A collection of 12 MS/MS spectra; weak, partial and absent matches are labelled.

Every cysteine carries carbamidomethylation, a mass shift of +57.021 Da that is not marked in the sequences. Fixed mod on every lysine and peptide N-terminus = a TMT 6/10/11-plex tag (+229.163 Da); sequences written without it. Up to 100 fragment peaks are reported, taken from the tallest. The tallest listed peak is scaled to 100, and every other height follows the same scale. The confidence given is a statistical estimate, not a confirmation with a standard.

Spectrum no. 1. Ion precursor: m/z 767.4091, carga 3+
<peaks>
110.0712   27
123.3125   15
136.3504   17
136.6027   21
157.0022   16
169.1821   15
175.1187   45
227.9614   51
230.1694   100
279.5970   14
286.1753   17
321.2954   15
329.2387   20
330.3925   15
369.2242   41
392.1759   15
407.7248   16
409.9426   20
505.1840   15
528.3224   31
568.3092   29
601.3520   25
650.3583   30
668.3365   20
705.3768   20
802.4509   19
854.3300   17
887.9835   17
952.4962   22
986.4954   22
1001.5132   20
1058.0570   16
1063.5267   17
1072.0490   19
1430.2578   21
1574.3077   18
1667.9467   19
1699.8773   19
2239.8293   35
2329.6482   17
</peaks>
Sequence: VSNALGDDEDTVKEPPR
Estimated confidence: fairly confident
Calculated monoisotopic mass: 2299.2061 Da; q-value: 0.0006; From protein: SD01637p (Paip1, Q7K581); Order not shown by the fragments: S2-A4, L5-D8, E9-D10, T11-E14
Peak labels:
m/z 175.1187: y1
m/z 369.2242: y3
m/z 528.3224: y7^2
m/z 650.3583: y9^2
m/z 1699.8773: y13
m/z 986.4954: y16^2
m/z 329.2387: b1
m/z 601.3520: b4
m/z 1001.5132: b8
m/z 230.1694: cleaved tag

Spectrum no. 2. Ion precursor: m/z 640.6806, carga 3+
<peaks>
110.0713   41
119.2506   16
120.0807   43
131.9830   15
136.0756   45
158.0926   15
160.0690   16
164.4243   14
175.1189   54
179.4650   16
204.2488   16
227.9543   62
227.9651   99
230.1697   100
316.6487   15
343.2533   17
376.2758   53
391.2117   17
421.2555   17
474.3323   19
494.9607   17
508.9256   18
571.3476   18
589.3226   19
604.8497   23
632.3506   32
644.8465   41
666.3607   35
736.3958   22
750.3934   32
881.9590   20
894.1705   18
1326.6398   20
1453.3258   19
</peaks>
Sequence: LMDTLRNTNPNFVR
Estimated confidence: fairly confident
Calculated monoisotopic mass: 1919.0250 Da; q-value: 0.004; Order not shown by the fragments: M2-D3, T4-N9, P10-N11, F12-V13
Peak labels:
m/z 175.1189: y1
m/z 421.2555: y3
m/z 632.3506: y5
m/z 666.3607: y11^2
m/z 343.2533: b1
m/z 589.3226: b3
m/z 644.8465: b9^2
m/z 750.3934: b11^2
m/z 158.0926: y1-NH3
m/z 120.0807: F immonium
m/z 230.1697: cleaved tag

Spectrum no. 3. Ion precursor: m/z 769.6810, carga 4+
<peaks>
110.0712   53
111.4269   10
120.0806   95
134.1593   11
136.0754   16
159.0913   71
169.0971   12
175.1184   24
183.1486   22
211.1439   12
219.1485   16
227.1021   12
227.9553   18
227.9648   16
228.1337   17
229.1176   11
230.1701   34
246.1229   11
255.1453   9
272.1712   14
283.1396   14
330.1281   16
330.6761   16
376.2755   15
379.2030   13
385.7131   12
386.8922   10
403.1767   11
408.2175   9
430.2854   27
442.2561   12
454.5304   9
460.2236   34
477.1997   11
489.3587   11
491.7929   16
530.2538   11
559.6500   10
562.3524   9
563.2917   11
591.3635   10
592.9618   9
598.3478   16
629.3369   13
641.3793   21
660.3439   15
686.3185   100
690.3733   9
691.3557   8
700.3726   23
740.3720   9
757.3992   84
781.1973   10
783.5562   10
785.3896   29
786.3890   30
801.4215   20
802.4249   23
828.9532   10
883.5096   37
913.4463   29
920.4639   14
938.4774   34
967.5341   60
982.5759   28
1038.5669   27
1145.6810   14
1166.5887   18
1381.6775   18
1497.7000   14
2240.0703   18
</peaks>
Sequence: LSPNELVNVSISTNNLLAPLPPPYQR
Estimated confidence: fairly confident
Calculated monoisotopic mass: 3074.6967 Da; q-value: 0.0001; From protein: Lethal (3) 72Dn, isoform B (l(3)72Dn, M9PFG1); Order not shown by the fragments: L1-S2, P3-N4, E5-L6, N8-L17, P19-L20, P23-Q25
Peak labels:
m/z 175.1184: y1
m/z 563.2917: y4
m/z 660.3439: y5
m/z 330.6761: y5^2
m/z 757.3992: y6
m/z 379.2030: y6^2
m/z 967.5341: y8
m/z 1038.5669: y9
m/z 430.2854: b2
m/z 641.3793: b4
m/z 883.5096: b6
m/z 982.5759: b7
m/z 740.3720: y6-NH3
m/z 136.0754: Y immonium
m/z 230.1701: cleaved tag

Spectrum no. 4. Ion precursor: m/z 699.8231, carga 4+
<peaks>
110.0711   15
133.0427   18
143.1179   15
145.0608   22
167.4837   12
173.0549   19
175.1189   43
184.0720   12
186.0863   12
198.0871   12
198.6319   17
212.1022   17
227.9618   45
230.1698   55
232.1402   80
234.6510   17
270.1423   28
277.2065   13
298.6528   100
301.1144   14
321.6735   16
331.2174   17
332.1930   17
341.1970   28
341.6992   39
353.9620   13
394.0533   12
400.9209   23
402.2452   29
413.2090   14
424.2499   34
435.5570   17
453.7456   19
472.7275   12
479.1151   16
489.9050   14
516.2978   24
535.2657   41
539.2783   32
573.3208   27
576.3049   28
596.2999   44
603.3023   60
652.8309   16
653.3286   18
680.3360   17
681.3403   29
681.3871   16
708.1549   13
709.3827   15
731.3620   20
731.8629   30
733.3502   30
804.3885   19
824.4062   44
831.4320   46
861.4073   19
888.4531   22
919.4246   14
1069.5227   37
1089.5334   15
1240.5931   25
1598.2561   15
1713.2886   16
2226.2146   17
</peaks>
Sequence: GSAAGCAGTGGASGSGAGGSGGSGPGTATGATR
Estimated confidence: fairly confident
Calculated monoisotopic mass: 2795.2692 Da; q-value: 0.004; From protein: cGMP-dependent protein kinase, isozyme 2 forms cD4/T1/T3A/T3B (for, Q03043); Order not shown by the fragments: G1-A4, T9-S20, G21-S23, P25-T27, A28-T32
Peak labels:
m/z 175.1189: y1
m/z 576.3049: y6
m/z 831.4320: y9
m/z 888.4531: y10
m/z 1089.5334: y13
m/z 516.2978: b4
m/z 573.3208: b5
m/z 733.3502: b6
m/z 804.3885: b7
m/z 861.4073: b8
m/z 133.0427: C(cam) immonium
m/z 230.1698: cleaved tag

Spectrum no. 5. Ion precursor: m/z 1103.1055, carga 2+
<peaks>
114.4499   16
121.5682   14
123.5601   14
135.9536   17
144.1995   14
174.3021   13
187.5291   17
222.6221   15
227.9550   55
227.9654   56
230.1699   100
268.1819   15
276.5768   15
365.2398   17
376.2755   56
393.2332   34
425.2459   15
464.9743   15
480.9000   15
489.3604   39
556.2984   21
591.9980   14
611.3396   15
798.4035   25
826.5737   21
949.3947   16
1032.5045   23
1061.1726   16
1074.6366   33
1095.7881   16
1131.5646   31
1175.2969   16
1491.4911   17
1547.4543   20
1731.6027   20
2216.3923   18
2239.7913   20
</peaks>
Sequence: YYGGQSFVSVNEGVLK
Estimated confidence: fairly confident
Calculated monoisotopic mass: 2204.1883 Da; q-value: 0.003; From protein: Aladin (Aladin, Q9W351); Order not shown by the fragments: G3-Q5, S6-F7, S9-V14
Peak labels:
m/z 376.2755: y1
m/z 489.3604: y2
m/z 1074.6366: y8
m/z 393.2332: b1
m/z 556.2984: b2
m/z 798.4035: b5
m/z 1032.5045: b7
m/z 1131.5646: b8
m/z 365.2398: a1
m/z 230.1699: cleaved tag

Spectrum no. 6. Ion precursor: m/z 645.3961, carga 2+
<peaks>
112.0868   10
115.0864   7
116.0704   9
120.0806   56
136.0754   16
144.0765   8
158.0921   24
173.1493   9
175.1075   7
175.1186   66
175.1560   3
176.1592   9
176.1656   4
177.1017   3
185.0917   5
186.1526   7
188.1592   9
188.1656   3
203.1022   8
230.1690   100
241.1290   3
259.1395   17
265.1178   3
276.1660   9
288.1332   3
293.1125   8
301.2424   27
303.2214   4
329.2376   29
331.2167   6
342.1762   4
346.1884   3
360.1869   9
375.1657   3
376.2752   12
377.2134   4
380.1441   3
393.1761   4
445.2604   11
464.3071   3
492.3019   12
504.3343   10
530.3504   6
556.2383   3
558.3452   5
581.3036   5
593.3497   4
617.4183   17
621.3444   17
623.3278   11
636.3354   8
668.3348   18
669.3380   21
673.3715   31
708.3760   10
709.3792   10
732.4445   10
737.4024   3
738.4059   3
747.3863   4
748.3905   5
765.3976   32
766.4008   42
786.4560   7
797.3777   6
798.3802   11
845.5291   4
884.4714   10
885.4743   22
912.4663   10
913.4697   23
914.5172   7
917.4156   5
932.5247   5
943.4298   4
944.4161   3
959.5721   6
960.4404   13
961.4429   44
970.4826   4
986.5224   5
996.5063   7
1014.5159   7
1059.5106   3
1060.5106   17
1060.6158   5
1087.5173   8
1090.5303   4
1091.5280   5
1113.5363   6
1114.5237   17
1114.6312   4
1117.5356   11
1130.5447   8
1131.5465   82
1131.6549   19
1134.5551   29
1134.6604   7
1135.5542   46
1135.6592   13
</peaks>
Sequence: TNIDLQK
Estimated confidence: fairly confident
Calculated monoisotopic mass: 1288.7756 Da; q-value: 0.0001; From protein: Paramyosin, long form (Prm, P35415); Order not shown by the fragments: none
Peak labels:
m/z 376.2752: y1
m/z 504.3343: y2
m/z 617.4183: y3
m/z 732.4445: y4
m/z 845.5291: y5
m/z 959.5721: y6
m/z 331.2167: b1
m/z 445.2604: b2
m/z 558.3452: b3
m/z 673.3715: b4
m/z 786.4560: b5
m/z 914.5172: b6
m/z 303.2214: a1
m/z 530.3504: a3
m/z 230.1690: cleaved tag

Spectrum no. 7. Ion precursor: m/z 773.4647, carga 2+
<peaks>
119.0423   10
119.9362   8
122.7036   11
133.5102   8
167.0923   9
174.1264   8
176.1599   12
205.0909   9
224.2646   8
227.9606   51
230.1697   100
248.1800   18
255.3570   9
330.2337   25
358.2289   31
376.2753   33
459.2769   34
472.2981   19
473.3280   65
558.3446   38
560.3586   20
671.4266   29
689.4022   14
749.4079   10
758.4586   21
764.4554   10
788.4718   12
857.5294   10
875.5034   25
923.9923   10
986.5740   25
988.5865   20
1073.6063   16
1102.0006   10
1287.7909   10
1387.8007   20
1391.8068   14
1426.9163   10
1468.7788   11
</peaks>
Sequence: QTVISVESPK
Estimated confidence: confident
Calculated monoisotopic mass: 1544.9180 Da; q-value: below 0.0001; From protein: Nucleoporin Nup37 (Nup37, Q9VBU8); Order not shown by the fragments: none
Peak labels:
m/z 376.2753: y1
m/z 473.3280: y2
m/z 560.3586: y3
m/z 689.4022: y4
m/z 788.4718: y5
m/z 875.5034: y6
m/z 988.5865: y7
m/z 358.2289: b1
m/z 459.2769: b2
m/z 558.3446: b3
m/z 671.4266: b4
m/z 758.4586: b5
m/z 857.5294: b6
m/z 986.5740: b7
m/z 1073.6063: b8
m/z 330.2337: a1
m/z 764.4554: prec-H2O^2
m/z 230.1697: cleaved tag

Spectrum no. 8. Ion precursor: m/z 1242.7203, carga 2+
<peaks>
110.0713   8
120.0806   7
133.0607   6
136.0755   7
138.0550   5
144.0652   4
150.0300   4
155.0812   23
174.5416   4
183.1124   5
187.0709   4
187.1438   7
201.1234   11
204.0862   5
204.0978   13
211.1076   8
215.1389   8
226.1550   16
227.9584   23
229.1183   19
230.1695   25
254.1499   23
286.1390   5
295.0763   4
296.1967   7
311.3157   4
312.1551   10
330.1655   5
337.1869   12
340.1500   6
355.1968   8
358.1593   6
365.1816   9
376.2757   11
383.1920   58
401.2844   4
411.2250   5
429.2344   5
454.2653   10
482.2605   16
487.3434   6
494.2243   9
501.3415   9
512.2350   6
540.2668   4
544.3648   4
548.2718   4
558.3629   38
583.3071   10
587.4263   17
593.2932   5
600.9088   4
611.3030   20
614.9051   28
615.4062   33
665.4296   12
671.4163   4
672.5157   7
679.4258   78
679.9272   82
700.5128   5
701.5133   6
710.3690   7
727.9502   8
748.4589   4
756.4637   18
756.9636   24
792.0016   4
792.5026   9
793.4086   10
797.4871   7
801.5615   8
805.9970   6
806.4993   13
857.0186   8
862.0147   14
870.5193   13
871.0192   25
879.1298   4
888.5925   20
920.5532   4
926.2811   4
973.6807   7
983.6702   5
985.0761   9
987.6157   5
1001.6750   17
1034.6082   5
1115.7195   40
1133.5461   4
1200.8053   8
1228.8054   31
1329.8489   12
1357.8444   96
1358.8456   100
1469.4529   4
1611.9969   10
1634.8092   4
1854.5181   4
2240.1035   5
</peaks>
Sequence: KITSINIEPGVEVEVTIAN
Estimated confidence: confident
Calculated monoisotopic mass: 2483.4253 Da; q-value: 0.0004; From protein: Small ribosomal subunit protein uS10 (RpS20, P55828); Order not shown by the fragments: V13-I17
Peak labels:
m/z 133.0607: y1
m/z 204.0978: y2
m/z 587.4263: b1
m/z 700.5128: b2
m/z 801.5615: b3
m/z 888.5925: b4
m/z 1001.6750: b5
m/z 1115.7195: b6
m/z 1228.8054: b7
m/z 1357.8444: b8
m/z 727.9502: b9^2
m/z 756.4637: b10^2
m/z 805.9970: b11^2
m/z 870.5193: b12^2
m/z 187.0709: y2-NH3
m/z 983.6702: b5-H2O
m/z 797.4871: b11-NH3^2
m/z 672.5157: a2
m/z 973.6807: a5
m/z 1200.8053: a7
m/z 1329.8489: a8
m/z 254.1499: internal PGV
m/z 286.1390: internal GVE
m/z 312.1551: internal EVT-H2O
m/z 330.1655: internal EVT
m/z 340.1500: internal EVE-H2O
m/z 358.1593: internal EVE
m/z 383.1920: internal EPGV
m/z 429.2344: internal VEVT
m/z 482.2605: internal PGVEV
m/z 611.3030: internal PGVEVE
m/z 230.1695: cleaved tag
m/z 756.9636: b10^2 isotope
m/z 871.0192: b12^2 isotope
m/z 1358.8456: b8 isotope

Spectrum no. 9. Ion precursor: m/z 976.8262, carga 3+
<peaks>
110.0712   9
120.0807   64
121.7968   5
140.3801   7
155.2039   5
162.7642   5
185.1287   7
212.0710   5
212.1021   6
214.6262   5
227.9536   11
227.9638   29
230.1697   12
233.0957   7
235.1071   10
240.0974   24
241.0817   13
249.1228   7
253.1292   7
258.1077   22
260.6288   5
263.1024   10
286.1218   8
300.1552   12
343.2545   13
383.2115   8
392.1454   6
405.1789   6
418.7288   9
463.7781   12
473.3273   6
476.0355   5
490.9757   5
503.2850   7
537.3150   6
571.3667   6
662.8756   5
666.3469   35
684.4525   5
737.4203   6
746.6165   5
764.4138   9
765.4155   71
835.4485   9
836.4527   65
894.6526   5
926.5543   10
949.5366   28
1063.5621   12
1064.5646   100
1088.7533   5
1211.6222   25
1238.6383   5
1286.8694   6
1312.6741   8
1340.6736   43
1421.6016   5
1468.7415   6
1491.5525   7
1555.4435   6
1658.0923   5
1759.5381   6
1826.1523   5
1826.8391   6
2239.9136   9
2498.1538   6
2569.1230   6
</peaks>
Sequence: IVEINQFMLGTLAGGAADCVYWDR
Estimated confidence: tentative
Peak labels:
m/z 343.2545: b1
m/z 571.3667: b3
m/z 684.4525: b4
m/z 926.5543: b6
m/z 120.0807: F immonium
m/z 230.1697: cleaved tag

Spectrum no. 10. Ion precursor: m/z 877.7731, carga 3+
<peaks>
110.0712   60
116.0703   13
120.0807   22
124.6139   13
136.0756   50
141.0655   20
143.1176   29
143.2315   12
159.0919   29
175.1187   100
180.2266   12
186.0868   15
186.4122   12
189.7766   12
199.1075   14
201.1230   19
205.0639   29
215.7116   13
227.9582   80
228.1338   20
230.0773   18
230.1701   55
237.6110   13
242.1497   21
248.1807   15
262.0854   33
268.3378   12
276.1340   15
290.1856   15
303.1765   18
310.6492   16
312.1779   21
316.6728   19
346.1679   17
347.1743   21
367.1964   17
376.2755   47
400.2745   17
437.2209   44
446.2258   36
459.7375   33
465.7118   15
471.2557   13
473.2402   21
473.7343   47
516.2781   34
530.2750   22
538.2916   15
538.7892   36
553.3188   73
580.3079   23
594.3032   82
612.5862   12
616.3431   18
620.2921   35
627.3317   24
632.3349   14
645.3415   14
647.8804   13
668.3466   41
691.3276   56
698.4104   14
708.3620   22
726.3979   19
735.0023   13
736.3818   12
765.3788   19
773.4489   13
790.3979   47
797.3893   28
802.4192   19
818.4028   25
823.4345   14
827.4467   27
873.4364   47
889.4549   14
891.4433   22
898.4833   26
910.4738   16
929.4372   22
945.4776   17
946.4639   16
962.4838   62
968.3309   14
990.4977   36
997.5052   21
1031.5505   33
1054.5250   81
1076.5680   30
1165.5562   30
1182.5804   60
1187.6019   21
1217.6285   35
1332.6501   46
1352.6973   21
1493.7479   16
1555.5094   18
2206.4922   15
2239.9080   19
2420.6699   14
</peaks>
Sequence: QM[Oxidation]DAVTAIGM[Oxidation]GLQGSLEDQLHR
Estimated confidence: confident
Calculated monoisotopic mass: 2630.2995 Da; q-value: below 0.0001; From protein: Alpha-actinin, sarcomeric (Actn, P18091); Order not shown by the fragments: Q1-D3, I8-M10, G11-L12, Q19-L20
Peak labels:
m/z 175.1187: y1
m/z 312.1779: y2
m/z 553.3188: y4
m/z 668.3466: y5
m/z 797.3893: y6
m/z 910.4738: y7
m/z 997.5052: y8
m/z 1054.5250: y9
m/z 1182.5804: y10
m/z 1352.6973: y12
m/z 620.2921: b3
m/z 691.3276: b4
m/z 790.3979: b5
m/z 891.4433: b6
m/z 962.4838: b7
m/z 1165.5562: y10-NH3
m/z 627.3317: b4-CH4SO
m/z 726.3979: b5-CH4SO
m/z 827.4467: b6-CH4SO
m/z 873.4364: b6-H2O
m/z 898.4833: b7-CH4SO
m/z 242.1497: internal AIG
m/z 262.0854: internal GM[Oxidation]G
m/z 110.0712: H immonium
m/z 230.1701: cleaved tag

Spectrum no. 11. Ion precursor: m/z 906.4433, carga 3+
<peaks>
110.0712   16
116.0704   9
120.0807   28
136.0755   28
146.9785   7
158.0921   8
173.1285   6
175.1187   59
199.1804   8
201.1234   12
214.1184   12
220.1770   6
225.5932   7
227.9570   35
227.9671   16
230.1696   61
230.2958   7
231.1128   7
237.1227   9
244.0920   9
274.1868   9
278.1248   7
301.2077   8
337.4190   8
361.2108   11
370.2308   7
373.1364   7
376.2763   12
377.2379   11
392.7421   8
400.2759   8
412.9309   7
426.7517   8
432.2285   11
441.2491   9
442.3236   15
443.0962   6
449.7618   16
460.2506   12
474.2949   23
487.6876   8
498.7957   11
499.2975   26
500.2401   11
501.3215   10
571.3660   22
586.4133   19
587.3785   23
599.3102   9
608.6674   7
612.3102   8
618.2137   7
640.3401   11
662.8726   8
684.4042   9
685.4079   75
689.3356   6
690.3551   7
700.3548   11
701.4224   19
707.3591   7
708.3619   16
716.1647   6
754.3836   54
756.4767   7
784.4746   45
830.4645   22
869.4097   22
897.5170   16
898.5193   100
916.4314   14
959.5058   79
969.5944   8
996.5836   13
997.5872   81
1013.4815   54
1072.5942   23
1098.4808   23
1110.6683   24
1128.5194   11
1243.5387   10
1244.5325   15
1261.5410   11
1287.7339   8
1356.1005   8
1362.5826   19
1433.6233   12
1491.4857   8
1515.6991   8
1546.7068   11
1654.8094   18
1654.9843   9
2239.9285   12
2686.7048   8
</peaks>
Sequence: MIINEELMASLDDPSETVGMHR
Estimated confidence: confident
Calculated monoisotopic mass: 2716.3073 Da; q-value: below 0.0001; From protein: Eukaryotic translation initiation factor 3 subunit C (eIF3c, A1ZAX1); Order not shown by the fragments: M8-L11, S15-E16, G19-H21
Peak labels:
m/z 175.1187: y1
m/z 500.2401: y4
m/z 599.3102: y5
m/z 700.3548: y6
m/z 916.4314: y8
m/z 1013.4815: y9
m/z 1128.5194: y10
m/z 1243.5387: y11
m/z 361.2108: b1
m/z 474.2949: b2
m/z 587.3785: b3
m/z 701.4224: b4
m/z 830.4645: b5
m/z 959.5058: b6
m/z 1072.5942: b7
m/z 158.0921: y1-NH3
m/z 373.1364: internal NEE
m/z 110.0712: H immonium
m/z 230.1696: cleaved tag

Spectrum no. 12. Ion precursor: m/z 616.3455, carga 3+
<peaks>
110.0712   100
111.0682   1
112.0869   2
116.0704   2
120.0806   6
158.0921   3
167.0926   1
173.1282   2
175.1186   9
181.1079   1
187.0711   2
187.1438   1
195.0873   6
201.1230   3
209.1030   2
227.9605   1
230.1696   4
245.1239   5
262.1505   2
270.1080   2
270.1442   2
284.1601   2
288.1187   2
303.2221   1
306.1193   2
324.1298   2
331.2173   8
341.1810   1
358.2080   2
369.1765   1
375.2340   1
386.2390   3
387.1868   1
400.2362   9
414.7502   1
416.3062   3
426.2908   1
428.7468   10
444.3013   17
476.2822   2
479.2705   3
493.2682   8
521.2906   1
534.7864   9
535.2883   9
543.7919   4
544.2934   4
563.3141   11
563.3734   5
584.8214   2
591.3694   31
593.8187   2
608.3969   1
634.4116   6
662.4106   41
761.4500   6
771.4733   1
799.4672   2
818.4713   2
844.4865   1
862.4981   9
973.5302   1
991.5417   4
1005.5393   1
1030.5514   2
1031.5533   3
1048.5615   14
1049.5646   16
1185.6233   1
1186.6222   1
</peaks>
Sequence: TLFAHGETVVSTLSR
Estimated confidence: confident
Calculated monoisotopic mass: 1846.0152 Da; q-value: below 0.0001; From protein: Myosin-VIIa (ck, Q9V3Z6); Order not shown by the fragments: none
Peak labels:
m/z 175.1186: y1
m/z 262.1505: y2
m/z 375.2340: y3
m/z 476.2822: y4
m/z 563.3141: y5
m/z 761.4500: y7
m/z 862.4981: y8
m/z 991.5417: y9
m/z 1048.5615: y10
m/z 331.2173: b1
m/z 444.3013: b2
m/z 591.3694: b3
m/z 662.4106: b4
m/z 799.4672: b5
m/z 400.2362: b5^2
m/z 428.7468: b6^2
m/z 493.2682: b7^2
m/z 543.7919: b8^2
m/z 158.0921: y1-NH3
m/z 245.1239: y2-NH3
m/z 358.2080: y3-NH3
m/z 844.4865: y8-H2O
m/z 973.5302: y9-H2O
m/z 1030.5514: y10-H2O
m/z 426.2908: b2-H2O
m/z 534.7864: b8-H2O^2
m/z 303.2221: a1
m/z 416.3062: a2
m/z 563.3734: a3
m/z 634.4116: a4
m/z 771.4733: a5
m/z 167.0926: internal HG-CO
m/z 173.1282: internal TV-CO
m/z 181.1079: internal AH-CO
m/z 187.0711: internal GE
m/z 195.0873: internal HG
m/z 201.1230: internal TV
m/z 209.1030: internal AH
m/z 270.1080: internal GET-H2O
m/z 288.1187: internal GET
m/z 306.1193: internal HGE-H2O
m/z 324.1298: internal HGE
m/z 387.1868: internal GETV
m/z 110.0712: H immonium
m/z 112.0869: R-NH3 immonium
m/z 120.0806: F immonium
m/z 230.1696: cleaved tag
m/z 535.2883: b8-H2O^2 isotope
m/z 544.2934: b8^2 isotope
m/z 1031.5533: y10-H2O isotope
m/z 1049.5646: y10 isotope

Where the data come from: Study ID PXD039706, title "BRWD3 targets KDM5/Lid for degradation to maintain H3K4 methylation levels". Sample: Drosophila melanogaster. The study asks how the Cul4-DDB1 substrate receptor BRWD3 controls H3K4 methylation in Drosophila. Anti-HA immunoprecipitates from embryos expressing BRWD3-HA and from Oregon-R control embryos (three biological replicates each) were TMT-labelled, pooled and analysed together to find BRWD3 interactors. Conditions of this sample: material: embryos; time: 18-24 h after egg laying; extract: anti-HA immunoprecipitation; mixed conditions: BRWD3-HA IP and Oregon-R control IP, 3 replicates each. Enzyme: trypsin. Instrument and fragmentation method: Orbitrap Fusion, HCD.